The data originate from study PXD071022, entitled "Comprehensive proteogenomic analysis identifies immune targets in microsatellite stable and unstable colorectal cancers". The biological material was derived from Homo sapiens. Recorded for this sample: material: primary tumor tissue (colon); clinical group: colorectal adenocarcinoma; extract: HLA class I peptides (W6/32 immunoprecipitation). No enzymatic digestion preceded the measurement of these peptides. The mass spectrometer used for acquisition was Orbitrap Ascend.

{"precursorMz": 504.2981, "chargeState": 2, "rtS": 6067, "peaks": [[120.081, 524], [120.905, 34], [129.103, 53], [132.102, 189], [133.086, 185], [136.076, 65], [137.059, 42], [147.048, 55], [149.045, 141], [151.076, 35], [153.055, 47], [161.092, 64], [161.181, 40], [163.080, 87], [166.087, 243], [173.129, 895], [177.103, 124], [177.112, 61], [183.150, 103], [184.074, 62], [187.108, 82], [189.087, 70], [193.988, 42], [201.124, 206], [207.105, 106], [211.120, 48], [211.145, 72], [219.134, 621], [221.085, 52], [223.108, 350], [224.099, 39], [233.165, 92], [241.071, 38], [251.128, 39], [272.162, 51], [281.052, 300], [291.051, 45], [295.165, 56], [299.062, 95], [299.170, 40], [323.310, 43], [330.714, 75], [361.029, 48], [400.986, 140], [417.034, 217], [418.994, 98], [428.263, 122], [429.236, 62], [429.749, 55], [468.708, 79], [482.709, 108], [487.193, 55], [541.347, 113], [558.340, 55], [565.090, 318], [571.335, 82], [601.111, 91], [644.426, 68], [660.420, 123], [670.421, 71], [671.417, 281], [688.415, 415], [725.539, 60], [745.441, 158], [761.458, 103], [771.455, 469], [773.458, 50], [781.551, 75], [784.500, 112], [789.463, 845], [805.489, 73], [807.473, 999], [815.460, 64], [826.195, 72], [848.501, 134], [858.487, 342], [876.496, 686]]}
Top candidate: SLARIFTSI - almost certain
PTMs: none
Chemical formula: C46H78N12O13
Calculated mass: 1006.5811 Da
Backbone bonds with an ion: 7 of 8
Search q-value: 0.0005
Protein: Mannose-P-dolichol utilization defect 1 protein (MPDU1, O75352)
Position in protein: 197-205
Protein's organism: Homo sapiens
Order not shown by the fragments: S1-L2
Marked peaks: 132.10: y1; 219.13: y2; 807.47: y7; 201.12: b2; 272.16: b3; 428.26: b4; 541.35: b5; 688.42: b6; 789.46: b7; 876.50: b8; 771.46: b7-H2O; 858.49: b8-H2O; 429.75: b8-H2O^2+; 173.13: a2; 660.42: a6; 848.50: a8; 161.09: internal-TS-CO; 189.09: internal-TS; 120.08: imm F